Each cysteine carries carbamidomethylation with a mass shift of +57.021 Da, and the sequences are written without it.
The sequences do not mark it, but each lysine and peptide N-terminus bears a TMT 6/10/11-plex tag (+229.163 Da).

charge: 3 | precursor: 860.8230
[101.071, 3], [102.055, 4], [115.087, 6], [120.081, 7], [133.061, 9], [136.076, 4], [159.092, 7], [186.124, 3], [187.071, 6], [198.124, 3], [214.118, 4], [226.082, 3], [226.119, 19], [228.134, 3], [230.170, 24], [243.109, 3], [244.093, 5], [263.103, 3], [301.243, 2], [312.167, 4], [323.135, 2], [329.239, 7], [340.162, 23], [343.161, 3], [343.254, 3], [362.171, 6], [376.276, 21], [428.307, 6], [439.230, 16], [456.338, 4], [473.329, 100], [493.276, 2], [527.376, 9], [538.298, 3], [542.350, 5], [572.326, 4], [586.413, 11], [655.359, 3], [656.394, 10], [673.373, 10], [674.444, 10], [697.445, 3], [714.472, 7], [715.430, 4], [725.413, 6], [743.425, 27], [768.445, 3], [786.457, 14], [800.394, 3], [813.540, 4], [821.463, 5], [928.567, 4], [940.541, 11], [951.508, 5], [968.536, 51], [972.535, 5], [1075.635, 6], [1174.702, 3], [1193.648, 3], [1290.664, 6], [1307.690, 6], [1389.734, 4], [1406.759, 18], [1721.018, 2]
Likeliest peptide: VVNNSPQPQNVVFDVQIPK
How sure: 0.99
Mods: only the fixed ones | Elemental formula: C111[13C]8H192N28[15N]2O33 | Theoretical neutral mass: 2579.4477 Da | Share of listed intensity explained: 78% | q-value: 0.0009 | Species: Homo sapiens | Order not shown by the fragments: P6-Q7, P8-Q9
Ion assignments: 473.33 -> y(2), 968.54 -> b(7), 743.43 -> b(5), 230.17 -> intact tag, 340.16 -> PQN internal, 376.28 -> y(1), 226.12 -> PQ internal, 1406.76 -> b(11), 439.23 -> PQNV internal, 940.54 -> a(7), 586.41 -> y(3), 656.39 -> b(4), 120.08 -> F immonium, 329.24 -> b(1), 714.47 -> y(4), 1307.69 -> b(10), 725.41 -> b(5)-H2O, 1075.64 -> y(7), 1290.66 -> b(10)-NH3, 362.17 -> VFD internal, 428.31 -> b(2), 951.51 -> b(7)-NH3, 542.35 -> b(3), 813.54 -> y(5), 1389.73 -> b(11)-NH3, 715.43 -> a(5), 928.57 -> y(6), 214.12 -> VN internal, 263.10 -> FD internal, 228.13 -> VQ internal, 1193.65 -> b(9), 697.45 -> y(4)-NH3, 343.16 -> DVQ internal, 1174.70 -> y(8), 538.30 -> PQNVV internal, 101.07 -> Q immonium, 198.12 -> PQ-CO internal, 186.12 -> VN-CO internal, 243.11 -> QN internal, 301.24 -> a(1)

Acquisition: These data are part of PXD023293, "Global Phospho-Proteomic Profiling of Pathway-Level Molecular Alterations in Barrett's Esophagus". Sample source (organism): Homo sapiens. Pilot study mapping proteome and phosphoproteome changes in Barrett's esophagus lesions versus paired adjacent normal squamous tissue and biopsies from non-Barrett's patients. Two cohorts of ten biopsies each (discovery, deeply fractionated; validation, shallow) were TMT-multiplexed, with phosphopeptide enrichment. Sample conditions: material: esophageal biopsy; multiplexed: Barrett's esophagus, paired adjacent normal and non-Barrett's control biopsies. The sample was digested using trypsin. MS/MS acquired on Q Exactive HF-X. Fragment m/z values are singly charged equivalents where a charge could be assigned, and as recorded otherwise.